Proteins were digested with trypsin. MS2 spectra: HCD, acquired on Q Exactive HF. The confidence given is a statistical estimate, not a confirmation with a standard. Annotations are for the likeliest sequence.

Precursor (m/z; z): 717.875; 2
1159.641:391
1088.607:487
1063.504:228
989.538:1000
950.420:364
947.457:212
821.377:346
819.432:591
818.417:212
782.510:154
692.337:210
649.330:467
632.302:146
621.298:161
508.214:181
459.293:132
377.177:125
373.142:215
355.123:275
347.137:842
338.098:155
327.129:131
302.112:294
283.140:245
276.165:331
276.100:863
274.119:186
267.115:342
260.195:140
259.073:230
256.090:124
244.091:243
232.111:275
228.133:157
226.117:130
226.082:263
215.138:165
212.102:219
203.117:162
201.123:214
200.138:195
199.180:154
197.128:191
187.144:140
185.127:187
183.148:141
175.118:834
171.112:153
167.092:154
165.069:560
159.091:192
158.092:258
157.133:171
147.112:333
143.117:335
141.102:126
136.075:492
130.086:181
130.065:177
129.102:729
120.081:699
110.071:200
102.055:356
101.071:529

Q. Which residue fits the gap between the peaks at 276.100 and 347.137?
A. Observed difference: 71.037. Matching residue: alanine (A). Residue mass: 71.037.

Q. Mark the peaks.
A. y_1 at 175.118, y_2 at 276.165, y_5 at 649.330, y_7 at 819.432, y_9 at 989.538, y_10 at 1088.607, y_11 at 1159.641, b_2 at 276.100, b_3 at 347.137, y_1-NH3 at 158.092, y_5-NH3 at 632.302, b_2-CH4SO at 212.102, b_2-NH3 at 259.073, b_3-CH4SO at 283.140, int AVG at 228.133, immonium Q at 101.071, immonium E at 102.055, immonium F at 120.081

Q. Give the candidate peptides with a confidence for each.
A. M[Oxidation]QAVGLGLPFETR
Reliability: 99%

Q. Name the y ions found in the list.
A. y1, y2, y5, y7, y9, y10 and y11.

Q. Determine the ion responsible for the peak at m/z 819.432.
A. m/z 819.432 is assigned as y_7, that is, the last 7 residues (GLPFETR), charge 1+.

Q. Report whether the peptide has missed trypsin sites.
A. It has none.

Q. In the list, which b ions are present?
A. b2 and b3.